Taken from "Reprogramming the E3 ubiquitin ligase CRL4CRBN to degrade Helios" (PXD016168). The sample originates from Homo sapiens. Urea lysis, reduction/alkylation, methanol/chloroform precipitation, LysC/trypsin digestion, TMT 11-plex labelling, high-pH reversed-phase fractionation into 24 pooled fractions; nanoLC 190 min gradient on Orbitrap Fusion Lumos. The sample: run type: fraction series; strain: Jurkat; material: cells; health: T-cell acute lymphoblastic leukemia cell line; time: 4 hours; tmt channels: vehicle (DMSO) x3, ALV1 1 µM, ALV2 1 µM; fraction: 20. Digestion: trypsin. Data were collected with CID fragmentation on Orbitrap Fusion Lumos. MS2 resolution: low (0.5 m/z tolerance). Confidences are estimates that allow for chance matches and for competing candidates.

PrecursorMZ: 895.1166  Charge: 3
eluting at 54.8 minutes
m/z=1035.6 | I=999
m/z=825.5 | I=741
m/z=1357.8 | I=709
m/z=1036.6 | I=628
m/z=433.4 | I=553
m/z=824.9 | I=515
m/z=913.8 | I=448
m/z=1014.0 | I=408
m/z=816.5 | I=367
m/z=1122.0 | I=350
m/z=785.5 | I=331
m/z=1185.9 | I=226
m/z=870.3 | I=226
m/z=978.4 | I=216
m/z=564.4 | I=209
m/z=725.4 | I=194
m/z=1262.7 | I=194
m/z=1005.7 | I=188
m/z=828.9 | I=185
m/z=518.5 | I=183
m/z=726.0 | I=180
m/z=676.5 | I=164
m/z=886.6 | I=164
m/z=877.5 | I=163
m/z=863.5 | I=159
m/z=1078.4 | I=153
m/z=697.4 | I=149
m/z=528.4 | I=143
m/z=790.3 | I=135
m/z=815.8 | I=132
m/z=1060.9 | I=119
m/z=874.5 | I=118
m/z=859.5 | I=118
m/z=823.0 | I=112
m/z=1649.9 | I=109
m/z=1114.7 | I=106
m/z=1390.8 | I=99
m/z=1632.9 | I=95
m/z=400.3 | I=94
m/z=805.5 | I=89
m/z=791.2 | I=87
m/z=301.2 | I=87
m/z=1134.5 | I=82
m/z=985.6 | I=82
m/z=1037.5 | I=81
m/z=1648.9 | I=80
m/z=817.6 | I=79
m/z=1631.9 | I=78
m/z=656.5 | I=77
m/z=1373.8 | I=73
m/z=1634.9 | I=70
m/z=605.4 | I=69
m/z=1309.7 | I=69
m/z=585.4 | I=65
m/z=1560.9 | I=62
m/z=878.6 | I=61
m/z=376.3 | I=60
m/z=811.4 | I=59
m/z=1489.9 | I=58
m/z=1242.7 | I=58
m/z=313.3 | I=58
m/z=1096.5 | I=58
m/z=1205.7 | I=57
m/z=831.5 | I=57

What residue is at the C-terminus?
Lysine, K.

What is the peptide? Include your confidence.
1) VTLQSEAESC[+57.0215]EGK[+229.1629]PDC[+57.0215]VTSK[+229.1629] (99%)

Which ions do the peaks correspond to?
- 1035.6: y7
- 1036.6: y7 M+1
- 824.9: b13^2
- 913.8: y12^2
- 1014.0: y14^2
- 1122.0: y16^2
- 1185.9: y17^2
- 870.3: y11^2
- 978.4: y13^2
- 564.4: y3
- 725.4: y9^2
- 828.9: y18^3
- 518.5: y7^2
- 1078.4: y15^2
- 790.3: y10^2
- 815.8: b13-H2O^2
- 1060.9: b17^2
- 1632.9: b13-NH3 M+1
- 805.5: y5-H2O
- 1648.9: b13
- 1631.9: b13-NH3
- 1560.9: y10-H2O
- 376.3: y1

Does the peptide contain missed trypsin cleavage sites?
None were missed.

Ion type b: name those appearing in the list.
b13 and b17.